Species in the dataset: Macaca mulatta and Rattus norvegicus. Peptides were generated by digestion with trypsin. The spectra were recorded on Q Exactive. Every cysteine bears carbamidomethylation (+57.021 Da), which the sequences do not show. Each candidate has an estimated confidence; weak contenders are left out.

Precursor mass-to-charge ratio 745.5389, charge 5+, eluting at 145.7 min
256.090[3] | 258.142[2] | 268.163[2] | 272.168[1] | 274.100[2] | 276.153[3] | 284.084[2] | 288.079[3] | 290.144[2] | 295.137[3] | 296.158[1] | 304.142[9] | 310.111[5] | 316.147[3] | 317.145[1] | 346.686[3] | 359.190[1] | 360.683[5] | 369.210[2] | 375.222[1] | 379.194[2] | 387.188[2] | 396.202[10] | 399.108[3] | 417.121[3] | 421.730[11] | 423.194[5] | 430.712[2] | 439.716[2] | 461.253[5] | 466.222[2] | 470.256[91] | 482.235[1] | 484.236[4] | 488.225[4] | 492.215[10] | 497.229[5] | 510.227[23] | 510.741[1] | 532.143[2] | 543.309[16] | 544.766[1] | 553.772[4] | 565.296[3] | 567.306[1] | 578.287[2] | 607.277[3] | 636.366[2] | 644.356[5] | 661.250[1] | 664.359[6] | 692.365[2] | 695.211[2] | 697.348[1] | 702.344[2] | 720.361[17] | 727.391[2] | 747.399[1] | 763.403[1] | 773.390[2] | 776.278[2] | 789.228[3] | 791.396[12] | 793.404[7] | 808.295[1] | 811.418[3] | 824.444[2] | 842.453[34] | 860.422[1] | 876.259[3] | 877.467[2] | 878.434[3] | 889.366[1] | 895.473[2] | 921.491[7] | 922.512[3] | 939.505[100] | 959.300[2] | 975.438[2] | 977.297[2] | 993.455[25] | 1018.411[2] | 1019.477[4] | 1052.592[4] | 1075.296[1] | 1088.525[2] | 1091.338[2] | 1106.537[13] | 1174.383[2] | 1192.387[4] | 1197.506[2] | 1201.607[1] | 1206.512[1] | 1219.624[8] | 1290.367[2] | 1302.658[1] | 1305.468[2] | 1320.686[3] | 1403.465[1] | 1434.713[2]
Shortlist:
* GHDLSPLASDILTNTS(ph)GSMDEGDDYLPPTTPAVEK | very low
* GHDLSPLASDILTNTSGSMDEGDDY(ph)LPPTTPAVEK | very low
* GHDLSPLASDILTNTSGS(ph)MDEGDDYLPPTTPAVEK | very low
* GHDLSPLASDILTNT(ph)SGSMDEGDDYLPPTTPAVEK | very low
Localization is not certain.
Taxon: Rattus norvegicus
Neutral mass: 3722.658 Da
Interpreted peaks (best match):
256.090: internal ASD-H2O
258.142: y(2)-H2O
268.163: internal PAV
274.100: internal ASD
276.153: y(2)
288.079: internal GDD
295.137: b(6)-H2O++
296.158: internal PPT
304.142: b(6)++
310.111: b(3)
316.147: internal DLS
317.145: internal TNT
360.683: b(7)++
369.210: internal SPLA
375.222: y(3)
396.202: b(8)++
417.121: internal DEGD
421.730: y(8)++
423.194: b(4)
430.712: b(9)-H2O++
439.716: b(9)++
461.253: y(9)-H2O++
470.256: y(9)++
482.235: a(5)
484.236: internal PLASD
488.225: b(10)-H2O++
492.215: b(5)-H2O
497.229: b(10)++
510.227: b(5)
543.309: y(5)
544.766: b(11)-H2O++
553.772: b(11)++
565.296: internal PPTTPA
567.306: internal PTTPAV
607.277: b(6)
644.356: y(6)
692.365: a(7)
702.344: b(7)-H2O
720.361: b(7)
727.391: y(7)-H2O
763.403: a(8)
773.390: b(8)-H2O
791.396: b(8)
824.444: y(8)-H2O
842.453: y(8)
860.422: b(9)-H2O
878.434: b(9)
921.491: y(9)-H2O
939.505: y(9)
975.438: b(10)-H2O
993.455: b(10)
1052.592: y(10)
1088.525: b(11)-H2O
1106.537: b(11)
1201.607: b(12)-H2O
1219.624: b(12)
1302.658: b(13)-H2O
1434.713: b(14)